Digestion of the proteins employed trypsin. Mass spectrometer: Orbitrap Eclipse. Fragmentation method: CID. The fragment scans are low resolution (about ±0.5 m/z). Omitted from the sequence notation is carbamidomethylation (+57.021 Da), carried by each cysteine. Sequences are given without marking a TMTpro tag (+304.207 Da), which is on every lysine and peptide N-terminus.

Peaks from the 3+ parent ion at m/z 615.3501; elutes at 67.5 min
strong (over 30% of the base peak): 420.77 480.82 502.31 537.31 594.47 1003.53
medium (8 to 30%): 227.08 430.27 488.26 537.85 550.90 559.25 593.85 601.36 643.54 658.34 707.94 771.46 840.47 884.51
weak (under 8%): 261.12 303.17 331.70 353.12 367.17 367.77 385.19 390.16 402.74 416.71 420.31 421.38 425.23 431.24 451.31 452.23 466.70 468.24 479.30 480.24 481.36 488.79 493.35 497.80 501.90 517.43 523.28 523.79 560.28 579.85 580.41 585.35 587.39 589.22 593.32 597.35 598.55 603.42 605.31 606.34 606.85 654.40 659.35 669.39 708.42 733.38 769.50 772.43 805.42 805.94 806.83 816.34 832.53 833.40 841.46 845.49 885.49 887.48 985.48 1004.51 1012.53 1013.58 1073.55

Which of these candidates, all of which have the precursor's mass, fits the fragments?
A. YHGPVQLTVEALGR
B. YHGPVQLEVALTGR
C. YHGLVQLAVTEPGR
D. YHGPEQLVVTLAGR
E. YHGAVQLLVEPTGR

E
Counting the matched b and y ions gives 7 for A, 7 for B, 11 for C, 8 for D and 21 for E.

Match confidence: very high, 99%
Marked peaks:
- b7^2, 537.31
- b6^2, 480.82
- b8^2, 593.85
- y6, 658.34
- y7, 771.46
- y5, 559.25
- b9^2, 643.54
- y4, 430.27
- b10^2, 707.94
- y8, 884.51
- b5^2, 416.71
- b4^2, 367.17
- y6 M+1, 659.35
- y7 M+1, 772.43
- y9, 1012.53
- b3^2, 331.70
- y8 M+1, 885.49
- b5, 832.53
- y5 M+1, 560.28
- b2, 605.31
- b2-H2O, 587.39
- y4 M+1, 431.24
- y9 M+1, 1013.58
- b5 M+1, 833.40
- b7, 1073.55